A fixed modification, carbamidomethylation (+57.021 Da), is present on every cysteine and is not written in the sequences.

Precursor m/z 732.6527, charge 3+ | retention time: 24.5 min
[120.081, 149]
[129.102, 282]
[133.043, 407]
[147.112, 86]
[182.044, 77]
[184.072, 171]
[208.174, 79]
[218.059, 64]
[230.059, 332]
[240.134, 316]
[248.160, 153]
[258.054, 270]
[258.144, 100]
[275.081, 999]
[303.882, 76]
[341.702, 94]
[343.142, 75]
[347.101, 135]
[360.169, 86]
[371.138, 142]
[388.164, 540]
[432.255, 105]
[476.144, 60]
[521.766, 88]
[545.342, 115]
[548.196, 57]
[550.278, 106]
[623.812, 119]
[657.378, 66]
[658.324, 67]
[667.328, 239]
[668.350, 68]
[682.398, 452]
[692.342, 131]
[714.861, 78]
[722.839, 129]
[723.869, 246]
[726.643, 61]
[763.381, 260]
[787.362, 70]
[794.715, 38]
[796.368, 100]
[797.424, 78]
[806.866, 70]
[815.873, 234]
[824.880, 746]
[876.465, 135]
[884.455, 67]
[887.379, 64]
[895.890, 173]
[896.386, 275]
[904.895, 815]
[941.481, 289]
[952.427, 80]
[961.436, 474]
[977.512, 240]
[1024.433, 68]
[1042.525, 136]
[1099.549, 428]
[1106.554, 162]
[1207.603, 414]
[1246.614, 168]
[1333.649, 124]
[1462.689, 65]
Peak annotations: 147.112 (y1 +K), 432.255 (y3 +RE), 545.342 (y4 +L), 682.398 (y5 +H), 341.702 (y5++), 797.424 (y6 +D), 884.455 (y7 +S), 941.481 (y8 +G), 1042.525 (y9 +T), 521.766 (y9++), 1099.549 (y10 +G), 550.278 (y10++), 1246.614 (y11 +F), 623.812 (y11++), 1333.649 (y12 +S), 667.328 (y12++), 1462.689 (y13 +E), 796.368 (y14++ +E), 824.880 (y15++ +G), 904.895 (y16++ +C), 961.436 (y17++ +L), 275.081 (b2 +CN), 388.164 (b3 +L), 548.196 (b4 +C), 129.102 (y1-H2O), 258.144 (y2-H2O), 658.324 (y12-H2O++), 722.839 (y13-H2O++), 787.362 (y14-H2O++), 815.873 (y15-H2O++), 895.890 (y16-H2O++), 896.386 (y16-NH3++), 952.427 (y17-H2O++), 258.054 (b2-NH3), 371.138 (b3-NH3), 133.043 (a1), 360.169 (a3), 726.643 (p-H2O+++), 218.059 (int. CG), 347.101 (int. CGE), 476.144 (int. CGEE), 120.081 (immonium F)
Assignment: CNLCGEESFGTGSDHLREK
Posterior probability: 99%
Close rivals: none found
PTMs: only the fixed ones
Elemental formula: C88H138N28O34S2
Theoretical neutral mass: 2194.9372 Da
Cleavages seen: 16 of 18
Measured neutral mass: 2194.936 Da
Order taken from the database: C1-N2, R17-E18
Probable co-eluting peptide: EKTETLASLEDTK, 2+, precursor 732.87. Ions: 248.160 (y2), 692.342 (y6), 763.381 (y7), 876.465 (y8), 977.512 (y9), 1106.554 (y10), 1207.603 (y11)

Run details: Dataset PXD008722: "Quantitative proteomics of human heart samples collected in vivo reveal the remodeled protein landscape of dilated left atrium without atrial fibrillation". Sampled organism(s): Homo sapiens. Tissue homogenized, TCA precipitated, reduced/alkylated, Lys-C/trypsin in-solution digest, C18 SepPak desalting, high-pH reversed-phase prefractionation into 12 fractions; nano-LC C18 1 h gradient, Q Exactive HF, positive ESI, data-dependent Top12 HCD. Experimental condition: material: right atrium biopsy; clinical group: mitral valve regurgitation; fraction: 7. Proteolysis was carried out with trypsin. The technique used to fragment the peptides was HCD.